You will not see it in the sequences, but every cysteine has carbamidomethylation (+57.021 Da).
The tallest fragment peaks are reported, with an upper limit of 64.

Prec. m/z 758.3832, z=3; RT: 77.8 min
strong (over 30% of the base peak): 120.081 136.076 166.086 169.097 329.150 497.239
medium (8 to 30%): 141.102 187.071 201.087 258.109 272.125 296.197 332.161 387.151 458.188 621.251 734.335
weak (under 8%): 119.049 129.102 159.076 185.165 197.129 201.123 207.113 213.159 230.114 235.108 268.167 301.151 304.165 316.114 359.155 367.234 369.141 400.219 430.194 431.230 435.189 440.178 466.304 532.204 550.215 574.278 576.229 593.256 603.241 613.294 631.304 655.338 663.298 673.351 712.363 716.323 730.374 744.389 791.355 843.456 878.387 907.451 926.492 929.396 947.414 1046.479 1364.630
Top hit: ADAEAYLGSSVTQAVITVPAYF
Assignment confidence: 99%
Mods: none | Elemental formula: C104H157N23O34 | Monoisotopic mass: 2272.1263 Da | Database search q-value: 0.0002 | Protein's organism: Dehalobacter restrictus | Termini: one end was not made by the enzyme | Stretches of unproven order: A1-D2, S10-A14, V15-V18, P19-A20
Fragment matches:
ion	m/z
immonium F	120.081
immonium Y	136.076
int. PA-CO	141.102
a2	159.076
y1	166.086
int. PA	169.097
int. VI-CO	185.165
b2	187.071
int. VP	197.129
int. AE	201.087
int. VT	201.123
int. AY-CO	207.113
int. VI	213.159
a3	230.114
int. AY	235.108
b3	258.109
int. VPA	268.167
int. AEA	272.125
int. TQA	301.151
int. DAE	316.114
y2	329.150
int. PAY	332.161
a4	359.155
b4-H2O	369.141
b4	387.151
int. VTQA	400.219
a5	430.194
int. VPAY	431.230
int. AEAY	435.189
b5-H2O	440.178
b5	458.188
y4	497.239
a6	593.256
b6-H2O	603.241
b6	621.251
b7-H2O	716.323
b7	734.335
b8	791.355
b9	878.387
b10-H2O	947.414
b11-H2O	1046.479
b14	1364.630

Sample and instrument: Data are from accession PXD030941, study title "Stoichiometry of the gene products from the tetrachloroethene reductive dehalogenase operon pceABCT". Sample: Dehalobacter restrictus. The peptides result from digestion with trypsin. Setup: Orbitrap Exploris 480, HCD.